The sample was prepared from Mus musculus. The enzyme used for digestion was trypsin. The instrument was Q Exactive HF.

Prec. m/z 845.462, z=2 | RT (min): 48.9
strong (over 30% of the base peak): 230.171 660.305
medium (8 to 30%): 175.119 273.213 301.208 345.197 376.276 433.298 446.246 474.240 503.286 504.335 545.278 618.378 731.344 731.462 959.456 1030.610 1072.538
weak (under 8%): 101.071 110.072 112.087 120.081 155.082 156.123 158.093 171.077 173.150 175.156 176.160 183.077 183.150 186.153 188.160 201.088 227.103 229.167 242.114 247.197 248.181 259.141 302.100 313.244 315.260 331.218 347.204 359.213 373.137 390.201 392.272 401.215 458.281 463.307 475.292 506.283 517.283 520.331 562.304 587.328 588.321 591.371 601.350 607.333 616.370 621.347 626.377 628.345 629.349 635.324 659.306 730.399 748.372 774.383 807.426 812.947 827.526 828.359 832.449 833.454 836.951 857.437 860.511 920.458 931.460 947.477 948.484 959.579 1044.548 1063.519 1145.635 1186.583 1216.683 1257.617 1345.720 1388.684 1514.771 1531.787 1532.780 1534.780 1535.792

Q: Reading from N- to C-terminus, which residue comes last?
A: Lysine, written K.

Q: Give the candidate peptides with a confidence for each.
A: (tmt)-DEADADLINAGK(tmt)
Posterior probability: 99%

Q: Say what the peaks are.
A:
internal EA-H2O: 183.077
internal EA: 201.088
intact tag: 230.171
internal DAD: 302.100
b1: 345.197
internal ADAD: 373.137
y1: 376.276
y2: 433.298
a2: 446.246
b2: 474.240
y3: 504.335
a3: 517.283
b3: 545.278
y4-NH3: 601.350
y4: 618.378
b4: 660.305
b5: 731.344
y5: 731.462
y6-NH3: 827.526
b6-H2O: 828.359
precursor-NH3++: 836.951
a7: 931.460
b7: 959.456
y7: 959.579
y8: 1030.610
a8: 1044.548
b8: 1072.538
y9: 1145.635
b9: 1186.583
y10: 1216.683
b10: 1257.617
y11: 1345.720

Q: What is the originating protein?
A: Succinyl-CoA:3-ketoacid coenzyme A transferase 1, mitochondrial (Oxct1, Q9D0K2), residues 357 to 368.